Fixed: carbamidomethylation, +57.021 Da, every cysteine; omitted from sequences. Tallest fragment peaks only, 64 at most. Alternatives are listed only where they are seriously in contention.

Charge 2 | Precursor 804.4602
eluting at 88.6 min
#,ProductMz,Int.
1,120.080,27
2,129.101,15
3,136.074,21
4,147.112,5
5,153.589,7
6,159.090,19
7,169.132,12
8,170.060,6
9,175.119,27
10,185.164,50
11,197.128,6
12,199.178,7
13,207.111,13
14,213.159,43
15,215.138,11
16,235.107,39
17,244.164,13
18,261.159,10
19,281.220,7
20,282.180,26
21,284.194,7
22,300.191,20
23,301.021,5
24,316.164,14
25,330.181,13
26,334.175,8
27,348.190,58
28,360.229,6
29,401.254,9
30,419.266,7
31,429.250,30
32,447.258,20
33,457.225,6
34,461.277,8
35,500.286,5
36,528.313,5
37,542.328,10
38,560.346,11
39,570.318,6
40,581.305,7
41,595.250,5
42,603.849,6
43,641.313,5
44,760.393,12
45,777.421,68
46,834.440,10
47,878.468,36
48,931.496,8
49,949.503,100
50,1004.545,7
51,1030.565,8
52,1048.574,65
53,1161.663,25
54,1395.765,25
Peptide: LVSFLVATPVGTFTR - 0.99
Mods: none
Elemental formula: C76H122N18O20
Mass error: -1.5 ppm
Matched intensity: 81%
Bond coverage: 9 of 14
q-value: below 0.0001
Taxon: Nitrospira moscoviensis
Fragment assignments:
- y1, 175.12
- y5, 581.31
- y7, 777.42
- y8, 878.47
- y9, 949.50
- y10, 1048.57
- y11, 1161.66
- y13, 1395.77
- b2, 213.16
- b3, 300.19
- b4, 447.26
- b5, 560.35
- y7-NH3, 760.39
- y9-H2O, 931.50
- y10-H2O, 1030.57
- b3-H2O, 282.18
- b4-H2O, 429.25
- b5-H2O, 542.33
- a2, 185.16
- a4, 419.27
- internal-PV-CO, 169.13
- internal-PV, 197.13
- internal-SF-CO, 207.11
- internal-SF, 235.11
- internal-FL, 261.16
- internal-LVA, 284.19
- internal-VSF-H2O, 316.16
- internal-SFL-H2O, 330.18
- internal-VSF, 334.18
- internal-SFL, 348.19
- internal-FLV, 360.23
- imm F, 120.08

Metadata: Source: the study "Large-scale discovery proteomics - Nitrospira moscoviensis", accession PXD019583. The sample was sourced from Nitrospira moscoviensis. Recorded for this sample: run type: fraction series; strain: M-1; genome: NZ_CP011801.1; material: cells; medium: NOB mineral salts medium with nitrite; setting: membrane bioreactor, steady state; extract: soluble protein fraction, high pH reversed-phase fractionated; fraction: high pH fraction 8. The proteins had been digested by trypsin. Mass spectrometer used: Q Exactive.